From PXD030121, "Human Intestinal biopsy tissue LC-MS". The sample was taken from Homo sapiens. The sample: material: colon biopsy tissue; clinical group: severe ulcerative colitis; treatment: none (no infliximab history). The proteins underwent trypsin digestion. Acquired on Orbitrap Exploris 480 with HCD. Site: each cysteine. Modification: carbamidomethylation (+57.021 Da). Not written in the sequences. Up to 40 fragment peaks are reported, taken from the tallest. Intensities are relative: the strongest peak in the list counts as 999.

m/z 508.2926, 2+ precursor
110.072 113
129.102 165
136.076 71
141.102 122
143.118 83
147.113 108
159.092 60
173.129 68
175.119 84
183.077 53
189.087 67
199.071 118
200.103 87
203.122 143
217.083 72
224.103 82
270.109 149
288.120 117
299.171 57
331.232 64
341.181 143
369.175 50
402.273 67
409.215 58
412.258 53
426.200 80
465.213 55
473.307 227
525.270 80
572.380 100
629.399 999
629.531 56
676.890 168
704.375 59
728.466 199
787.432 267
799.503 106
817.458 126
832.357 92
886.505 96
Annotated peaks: 129.10 is y1-H2O | 147.11 is y1 | 189.09 is a2 | 199.07 is b2-H2O | 217.08 is b2 | 270.11 is b3-H2O | 288.12 is b3 | 299.17 is internal GVAA | 331.23 is y3 | 369.18 is b4-H2O | 402.27 is y4 | 426.20 is b5-H2O | 473.31 is y5 | 525.27 is b6-H2O | 572.38 is y6 | 629.40 is y7 | 728.47 is y8 | 799.50 is y9
Best candidate: ESAVGVAALAK (confidence 99%)
Modified residues: none
Chemical formula: C44H78N12O15
Calculated monoisotopic mass: 1014.5710 Da
Precursor error: -0.3 ppm
Share of listed intensity explained: 57%
Cleavages seen: 8 of 10
Protein match: Baculoviral IAP repeat-containing protein 1 (NAIP, Q13075)
Species: Homo sapiens
Residues the ladder does not order: E1-S2, L9-A10